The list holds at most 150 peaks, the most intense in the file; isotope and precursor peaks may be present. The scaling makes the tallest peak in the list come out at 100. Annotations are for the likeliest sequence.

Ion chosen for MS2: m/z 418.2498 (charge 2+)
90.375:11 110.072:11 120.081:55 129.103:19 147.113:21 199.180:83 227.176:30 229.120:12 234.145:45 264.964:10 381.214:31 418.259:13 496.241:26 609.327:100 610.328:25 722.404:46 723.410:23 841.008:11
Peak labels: y1 +K at 147.11; y2 +S at 234.15; y3 +F at 381.21; y4 +D at 496.24; y5 +L at 609.33; y6 +L at 722.40; b2 +IL at 227.18; y1-H2O at 129.10; a2 at 199.18; int. LD at 229.12; immonium F at 120.08; y5 M+1 at 610.33; y6 M+1 at 723.41
Likeliest peptide: ILLDFSK
How sure: 0.99
Modified residues: none
Theoretical neutral mass: 834.4851 Da
Intensity explained: 90%
Backbone bonds with an ion: 6 of 6
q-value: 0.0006
From protein: Glucocorticoid receptor (Nr3c1, P06537)
Position in protein: 62-68
Neutral mass: 834.485 Da

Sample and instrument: Taxonomy: Mus musculus. Protease: trypsin. How were the spectra acquired? On Orbitrap Exploris 480, using HCD.